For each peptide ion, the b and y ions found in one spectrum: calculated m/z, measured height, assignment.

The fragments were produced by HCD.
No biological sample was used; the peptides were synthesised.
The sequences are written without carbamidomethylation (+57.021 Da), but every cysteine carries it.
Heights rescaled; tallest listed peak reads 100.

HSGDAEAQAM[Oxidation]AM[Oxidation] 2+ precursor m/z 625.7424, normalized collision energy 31
(237.090, 100) (y2), (166.053, 60) (y1), (867.359, 43) (b9), (434.183, 42) (b9²⁺)
(796.322, 42) (b8), (1014.395, 38) (b10), (384.126, 32) (y3), (668.263, 24) (b7)
(597.226, 23) (b6), (455.163, 21) (y4), (1085.432, 21) (b11), (398.665, 20) (b8²⁺)
(507.701, 19) (b10²⁺), (225.098, 12) (b2), (334.635, 11) (b7²⁺), (468.184, 10) (b5)
(397.147, 8) (b4), (583.221, 4) (y5)

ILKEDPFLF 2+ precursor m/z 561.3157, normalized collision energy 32
(843.461, 100) (b7), (166.086, 50) (y1), (279.170, 40) (y2), (599.340, 22) (b5)
(895.456, 22) (y7), (696.393, 19) (b6), (956.545, 14) (b8), (1008.540, 14) (y8)
(523.292, 8) (y4), (227.175, 7) (b2), (348.700, 7) (b6²⁺), (484.313, 6) (b4)
(422.234, 4) (b7²⁺)

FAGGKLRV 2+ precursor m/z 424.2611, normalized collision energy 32
(629.409, 100) (y6), (350.727, 45) (y7²⁺), (700.446, 44) (y7), (315.208, 36) (y6²⁺)
(219.113, 17) (b2), (387.271, 13) (y3), (572.388, 11) (y5), (286.698, 8) (y5²⁺)
(515.366, 5) (y4), (274.187, 3) (y2), (258.187, 2) (y4²⁺), (276.134, 2) (b3)
(365.722, 1) (b7²⁺)

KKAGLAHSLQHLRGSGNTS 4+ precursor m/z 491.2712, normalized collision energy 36
(586.338, 100) (b11²⁺), (585.996, 94) (b17³⁺), (129.102, 84) (b2²⁺), (106.050, 65) (y1)
(547.981, 31) (b16³⁺), (207.098, 26) (y2), (878.490, 16) (b17²⁺), (517.809, 12) (b10²⁺)
(353.722, 11) (b7²⁺), (257.197, 10) (b2), (397.238, 8) (b8²⁺), (619.678, 6) (b18³⁺)
(569.377, 5) (b6), (585.305, 5) (y11²⁺), (821.468, 5) (b16²⁺), (328.234, 4) (b3)
(498.340, 3) (b5), (528.974, 3) (b15³⁺), (391.228, 2) (b11³⁺), (611.994, 2) (y18³⁺)
(706.436, 2) (b7), (285.192, 1) (b6²⁺), (480.956, 1) (b13³⁺), (642.880, 1) (b12²⁺)
(678.317, 1) (y7), (793.468, 1) (b8)

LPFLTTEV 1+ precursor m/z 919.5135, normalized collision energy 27
(358.213, 100) (b3), (471.297, 48) (b4), (802.435, 39) (b7), (572.344, 37) (b5)
(806.429, 21) (y7), (673.392, 19) (b6), (211.144, 18) (b2), (562.308, 9) (y5)
(449.224, 6) (y4), (348.177, 5) (y3), (247.129, 3) (y2), (709.377, 3) (y6)

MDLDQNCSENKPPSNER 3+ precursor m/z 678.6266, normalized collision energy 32
(699.342, 100) (y6), (247.075, 35) (b2), (837.860, 26) (y14²⁺), (602.289, 20) (y5)
(716.318, 15) (y12²⁺), (894.402, 15) (y15²⁺), (951.916, 15) (y16²⁺), (780.347, 11) (y13²⁺)
(350.175, 10) (y6²⁺), (175.119, 7) (y1), (659.296, 7) (y11²⁺), (827.437, 6) (y7)
(941.480, 6) (y8), (1157.555, 6) (y10), (360.159, 5) (b3), (475.186, 5) (b4)
(579.281, 5) (y10²⁺), (418.204, 3) (y3), (505.237, 3) (y4), (1317.585, 3) (y11)
(301.648, 2) (y5²⁺), (535.765, 2) (y9²⁺), (1070.522, 2) (y9), (1431.628, 2) (y12)
(304.162, 1) (y2)

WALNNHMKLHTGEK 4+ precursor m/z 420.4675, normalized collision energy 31
(654.828, 100) (y11²⁺), (434.225, 75) (y4), (540.785, 48) (y9²⁺), (498.261, 46) (y13³⁺)
(571.283, 44) (y5), (147.113, 43) (y1), (474.582, 41) (y12³⁺), (333.177, 32) (y3)
(711.370, 31) (y12²⁺), (684.367, 29) (y6), (472.255, 27) (y8²⁺), (597.806, 22) (y10²⁺)
(812.462, 22) (y7), (286.145, 18) (y5²⁺), (943.503, 18) (y8), (436.887, 17) (y11³⁺)
(360.859, 12) (y9³⁺), (468.572, 11) (b12³⁺), (673.843, 11) (b11²⁺), (276.155, 10) (y2)
(406.735, 10) (y7²⁺), (258.124, 9) (b2), (342.687, 7) (y6²⁺), (511.586, 5) (b13³⁺)
(702.354, 5) (b12²⁺), (315.173, 2) (y8³⁺), (398.873, 2) (y10³⁺), (1080.562, 2) (y9)
(217.616, 1) (y4²⁺)

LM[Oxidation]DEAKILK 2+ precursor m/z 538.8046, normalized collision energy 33
(816.483, 100) (y7), (147.113, 55) (y1), (482.263, 48) (y8²⁺), (260.197, 26) (y2)
(963.518, 22) (y8), (572.413, 20) (y5), (701.456, 20) (y6), (261.127, 13) (b2)
(704.328, 13) (b6), (376.154, 12) (b3), (373.281, 11) (y3), (930.496, 11) (b8)
(501.376, 9) (y4), (576.233, 9) (b5), (505.196, 6) (b4), (408.745, 3) (y7²⁺)

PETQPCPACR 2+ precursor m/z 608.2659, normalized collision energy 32
(760.323, 100) (y6), (989.429, 27) (y8), (227.103, 26) (b2), (328.150, 13) (b3)
(503.239, 13) (y4), (456.209, 10) (b4), (380.665, 8) (y6²⁺), (888.381, 8) (y7)
(1118.472, 7) (y9), (663.270, 4) (y5), (175.119, 3) (y1), (335.150, 1) (y2)

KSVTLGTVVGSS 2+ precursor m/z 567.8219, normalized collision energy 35
(786.472, 100) (b8), (193.082, 92) (y2), (106.050, 57) (y1), (687.404, 52) (b7)
(885.540, 32) (b9), (349.172, 25) (y4), (250.103, 24) (y3), (529.334, 22) (b5)
(942.562, 21) (b10), (315.203, 14) (b3), (586.356, 14) (b6), (416.250, 11) (b4)
(393.740, 9) (b8²⁺), (216.134, 8) (b2), (344.205, 8) (b7²⁺), (443.274, 4) (b9²⁺)
(448.240, 3) (y5), (471.785, 3) (b10²⁺), (1029.594, 3) (b11), (606.309, 1) (y7)
(719.393, 1) (y8)